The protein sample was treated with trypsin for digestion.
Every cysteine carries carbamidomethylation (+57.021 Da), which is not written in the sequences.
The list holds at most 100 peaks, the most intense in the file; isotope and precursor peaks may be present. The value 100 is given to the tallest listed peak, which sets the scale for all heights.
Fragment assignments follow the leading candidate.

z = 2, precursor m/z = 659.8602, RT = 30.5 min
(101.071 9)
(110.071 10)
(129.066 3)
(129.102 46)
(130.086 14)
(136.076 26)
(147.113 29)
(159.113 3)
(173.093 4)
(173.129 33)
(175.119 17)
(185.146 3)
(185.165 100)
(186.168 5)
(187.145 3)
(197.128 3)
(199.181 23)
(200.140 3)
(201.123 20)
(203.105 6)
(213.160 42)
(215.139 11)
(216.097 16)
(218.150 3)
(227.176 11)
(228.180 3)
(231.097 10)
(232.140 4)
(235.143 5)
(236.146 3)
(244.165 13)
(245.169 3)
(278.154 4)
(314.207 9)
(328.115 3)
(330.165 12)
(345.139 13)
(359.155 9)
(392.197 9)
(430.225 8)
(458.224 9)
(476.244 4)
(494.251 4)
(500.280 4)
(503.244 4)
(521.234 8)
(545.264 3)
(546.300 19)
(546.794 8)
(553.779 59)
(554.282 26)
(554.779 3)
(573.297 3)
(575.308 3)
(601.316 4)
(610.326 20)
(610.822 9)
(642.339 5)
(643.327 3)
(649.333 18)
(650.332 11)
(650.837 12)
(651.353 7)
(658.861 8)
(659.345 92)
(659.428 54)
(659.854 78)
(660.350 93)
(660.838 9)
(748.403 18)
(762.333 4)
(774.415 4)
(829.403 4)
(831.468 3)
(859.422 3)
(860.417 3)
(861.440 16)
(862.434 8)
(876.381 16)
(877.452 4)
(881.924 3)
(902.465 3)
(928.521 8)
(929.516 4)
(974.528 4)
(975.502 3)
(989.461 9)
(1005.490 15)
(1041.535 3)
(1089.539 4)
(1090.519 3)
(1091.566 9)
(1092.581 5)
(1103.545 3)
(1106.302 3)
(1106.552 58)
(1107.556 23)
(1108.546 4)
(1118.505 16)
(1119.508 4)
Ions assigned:
* 101.071 = Q immonium
* 129.102 = y1-H2O
* 130.086 = y1-NH3
* 147.113 = y1
* 185.165 = a2
* 186.168 = a2 iso1
* 187.145 = IT-CO internal
* 197.128 = IT-H2O internal
* 213.160 = b2
* 215.139 = IT internal
* 231.097 = TE internal
* 278.154 = y2
* 314.207 = b3
* 359.155 = TEQ internal
* 392.197 = y3
* 430.225 = y7-NH3(2+)
* 458.224 = TEQV internal
* 494.251 = y8-H2O(2+)
* 521.234 = y4
* 545.264 = y9-NH3(2+)
* 553.779 = y9(2+)
* 554.282 = y9(2+) iso1
* 554.779 = y9(2+) iso2
* 601.316 = y10-H2O(2+)
* 610.326 = y10(2+)
* 610.822 = y10(2+) iso1
* 649.333 = y5
* 650.332 = y5 iso1
* 650.837 = p-H2O(2+)
* 651.353 = p-NH3(2+)
* 659.854 = p(2+)
* 660.350 = p(2+) iso1
* 748.403 = y6
* 859.422 = y7-NH3
* 1005.490 = y8
* 1089.539 = y9-NH3
* 1106.552 = y9
* 1107.556 = y9 iso1
Assignment: VITEQVKENMK (0.90)
Modifications: none
Chemical formula: C56H99N15O19S
Calculated mass: 1317.6962 Da
Mass error: +7.3 ppm
Cleavages seen: 9 of 10
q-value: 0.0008